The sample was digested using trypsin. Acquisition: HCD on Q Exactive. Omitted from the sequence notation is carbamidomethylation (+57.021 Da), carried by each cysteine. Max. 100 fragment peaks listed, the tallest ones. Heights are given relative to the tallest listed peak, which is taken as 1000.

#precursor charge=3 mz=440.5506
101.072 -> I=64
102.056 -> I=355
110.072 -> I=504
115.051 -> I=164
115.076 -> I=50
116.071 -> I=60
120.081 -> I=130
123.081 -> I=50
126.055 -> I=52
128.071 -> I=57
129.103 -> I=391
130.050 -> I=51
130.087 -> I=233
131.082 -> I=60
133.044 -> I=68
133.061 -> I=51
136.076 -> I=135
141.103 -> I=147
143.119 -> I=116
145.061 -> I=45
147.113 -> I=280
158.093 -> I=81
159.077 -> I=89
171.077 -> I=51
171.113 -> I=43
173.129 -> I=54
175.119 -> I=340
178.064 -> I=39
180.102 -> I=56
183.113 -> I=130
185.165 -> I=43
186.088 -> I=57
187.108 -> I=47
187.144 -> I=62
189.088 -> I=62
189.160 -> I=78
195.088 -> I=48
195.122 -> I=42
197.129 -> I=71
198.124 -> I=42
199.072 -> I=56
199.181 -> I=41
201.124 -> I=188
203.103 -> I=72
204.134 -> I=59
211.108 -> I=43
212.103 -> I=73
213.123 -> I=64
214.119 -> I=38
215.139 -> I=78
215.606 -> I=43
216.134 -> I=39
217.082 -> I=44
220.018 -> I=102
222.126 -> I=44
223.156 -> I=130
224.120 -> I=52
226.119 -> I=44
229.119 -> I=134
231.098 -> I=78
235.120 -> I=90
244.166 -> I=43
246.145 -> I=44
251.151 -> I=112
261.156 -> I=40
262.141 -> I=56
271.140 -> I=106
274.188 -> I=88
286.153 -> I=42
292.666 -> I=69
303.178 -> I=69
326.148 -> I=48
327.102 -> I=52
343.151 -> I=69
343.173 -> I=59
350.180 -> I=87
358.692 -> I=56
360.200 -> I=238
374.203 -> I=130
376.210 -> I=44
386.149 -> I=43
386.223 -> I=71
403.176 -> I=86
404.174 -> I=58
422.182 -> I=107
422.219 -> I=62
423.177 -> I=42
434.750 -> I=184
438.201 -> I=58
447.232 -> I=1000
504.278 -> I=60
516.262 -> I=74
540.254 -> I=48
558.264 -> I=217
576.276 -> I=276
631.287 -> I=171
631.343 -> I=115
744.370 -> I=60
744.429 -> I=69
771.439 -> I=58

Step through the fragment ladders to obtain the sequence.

Precursor (3+) at m/z 440.5506: neutral mass 1318.630 Da.

y ions, from the C-terminus, starting at water plus a proton (19.018):
y1 175.119: +156.101 = R
y2 303.178: +128.059 = Q
y3 360.200: +57.022 = G
y4 447.232: +87.032 = S
y5 576.276: +129.044 = E
Whole peptide (MH+) minus the last y ion: 743.36 = an open gap

b series, N-terminal residue first, counted from a proton (1.007):
b(n) 403.176: +402.169 = an open gap
b(n) 516.262: +113.086 = L/I
b(n) 631.287: +115.025 = D
b(n) 744.370: +113.083 = L/I

Combined: [gap 402.169]LDLESGQR. These steps give only the mass of each gap. Leu and Ile weigh the same, so both are written L.

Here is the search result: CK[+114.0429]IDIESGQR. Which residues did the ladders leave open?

The gap of 402.169 is C[+57.0215]K[+114.0429], calculated 402.169.
Total: 1318.630 Da calculated, 1318.630 Da from the precursor.

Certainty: 99%
Fragment matches: 175.12 y1 +R; 303.18 y2 +Q; 360.20 y3 +G; 447.23 y4 +S; 224.12 y4^2; 576.28 y5 +E; 403.18 b2 +CK[+114.0429]; 516.26 b3 +I; 631.29 b4 +D; 744.37 b5 +I; 158.09 y1-NH3; 286.15 y2-NH3; 343.17 y3-NH3; 215.61 y4-NH3^2; 558.26 y5-H2O; 386.15 b2-NH3; 133.04 a1; 101.07 immonium Q; 102.06 immonium E